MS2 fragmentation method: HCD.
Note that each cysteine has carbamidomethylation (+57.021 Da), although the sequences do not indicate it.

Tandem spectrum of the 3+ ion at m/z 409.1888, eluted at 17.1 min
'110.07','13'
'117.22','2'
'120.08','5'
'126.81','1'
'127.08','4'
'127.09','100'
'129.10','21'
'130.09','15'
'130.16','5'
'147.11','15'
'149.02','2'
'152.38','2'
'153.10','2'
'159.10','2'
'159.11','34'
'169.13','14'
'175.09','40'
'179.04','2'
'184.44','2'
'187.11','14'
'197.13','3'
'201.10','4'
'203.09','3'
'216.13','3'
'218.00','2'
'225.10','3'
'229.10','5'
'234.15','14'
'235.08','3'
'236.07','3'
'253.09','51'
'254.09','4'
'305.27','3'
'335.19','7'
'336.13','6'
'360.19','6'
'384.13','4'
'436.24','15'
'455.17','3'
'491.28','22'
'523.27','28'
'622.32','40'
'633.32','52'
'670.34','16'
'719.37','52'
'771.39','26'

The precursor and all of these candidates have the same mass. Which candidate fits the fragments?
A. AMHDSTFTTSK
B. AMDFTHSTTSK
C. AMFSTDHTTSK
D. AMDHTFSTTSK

AMDHTFSTTSK, option D. The matched b and y ions number 7 for A, 6 for B, 5 for C and 9 for D.

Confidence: 0.99
Fragment assignments:
110.07: imm H
120.08: imm F
129.10: y1-H2O+
130.09: y1-NH3+
147.11: y1+
175.09: a2+
203.09: b2+
216.13: y2-H2O+
234.15: y2+
335.19: y3+
384.13: internal MDH
436.24: y4+
455.17: b4+
523.27: y5+
670.34: y6+
771.39: y7+